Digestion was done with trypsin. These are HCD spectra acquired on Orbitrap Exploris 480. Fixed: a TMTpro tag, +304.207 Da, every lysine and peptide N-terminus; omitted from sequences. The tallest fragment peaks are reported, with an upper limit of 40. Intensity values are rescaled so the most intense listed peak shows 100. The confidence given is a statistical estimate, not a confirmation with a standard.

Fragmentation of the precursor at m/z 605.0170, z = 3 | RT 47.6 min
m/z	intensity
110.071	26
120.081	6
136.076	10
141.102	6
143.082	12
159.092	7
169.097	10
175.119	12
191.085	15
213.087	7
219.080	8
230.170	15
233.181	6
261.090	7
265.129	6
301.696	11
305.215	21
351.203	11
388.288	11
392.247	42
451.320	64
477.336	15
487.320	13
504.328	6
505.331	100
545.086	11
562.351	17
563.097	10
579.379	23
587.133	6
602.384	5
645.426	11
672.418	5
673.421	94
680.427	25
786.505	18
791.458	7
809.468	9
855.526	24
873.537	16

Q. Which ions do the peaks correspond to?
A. y(1) at 451.320 | y(2) at 579.379 | y(3) at 680.427 | y(4) at 809.468 | b(1) at 392.247 | b(2) at 505.331 | b(3) at 602.384 | b(4) at 673.421 | b(5) at 786.505 | b(6) at 873.537 | y(2)-17 at 562.351 | y(4)-18 at 791.458 | b(2)-18 at 487.320 | b(6)-18 at 855.526 | a(2) at 477.336 | a(4) at 645.426 | int. PA-28 at 141.102 | int. PA at 169.097 | int. SM-28 at 191.085 | int. SM at 219.080 | int. ME at 261.090 | tag ion at 305.215

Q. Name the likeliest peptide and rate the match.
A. SIPALSMETQK
Confidence: firm

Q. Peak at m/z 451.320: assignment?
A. m/z 451.320 = y(1); the last residue (K), charge 1+.